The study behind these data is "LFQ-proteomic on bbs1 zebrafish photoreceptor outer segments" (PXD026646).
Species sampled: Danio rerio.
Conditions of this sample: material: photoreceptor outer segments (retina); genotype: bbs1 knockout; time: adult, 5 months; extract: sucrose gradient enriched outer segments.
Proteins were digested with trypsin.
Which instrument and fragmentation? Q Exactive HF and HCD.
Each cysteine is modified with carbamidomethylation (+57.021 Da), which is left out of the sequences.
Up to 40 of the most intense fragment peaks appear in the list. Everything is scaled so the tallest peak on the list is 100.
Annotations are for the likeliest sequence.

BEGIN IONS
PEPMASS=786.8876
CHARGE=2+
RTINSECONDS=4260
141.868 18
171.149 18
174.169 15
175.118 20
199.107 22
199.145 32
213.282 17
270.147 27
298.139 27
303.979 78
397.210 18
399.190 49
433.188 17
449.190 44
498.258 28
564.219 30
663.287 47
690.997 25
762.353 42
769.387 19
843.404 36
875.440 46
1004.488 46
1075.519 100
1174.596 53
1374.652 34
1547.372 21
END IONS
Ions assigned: y1 +R = 175.12, y3 +NC = 449.19, y4 +D = 564.22, y5 +V = 663.29, y6 +V = 762.35, y7 +L = 875.44, y8 +E = 1004.49, y9 +A = 1075.52, y10 +V = 1174.60, y12 +AE = 1374.65, b2 +TP = 199.11, b3 +A = 270.15, b4 +E = 399.19, b5 +V = 498.26, int VV-CO = 171.15, int VV = 199.15, int PAE = 298.14, int PAEV = 397.21
ID: TPAEVAELVVDNCR (prob. 99%)
Mods: only the fixed ones | Chemical formula: C65H109N19O24S | Theoretical neutral mass: 1571.7614 Da | Explained intensity: 73% | Cleavages seen: 11 of 13 | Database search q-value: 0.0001 | Protein match: Acidic leucine-rich nuclear phosphoprotein 32 family member E (anp32e, Q6NUW5) | Residues: 15-28 | Protein's organism: Danio rerio | Observed mass: 1571.761 Da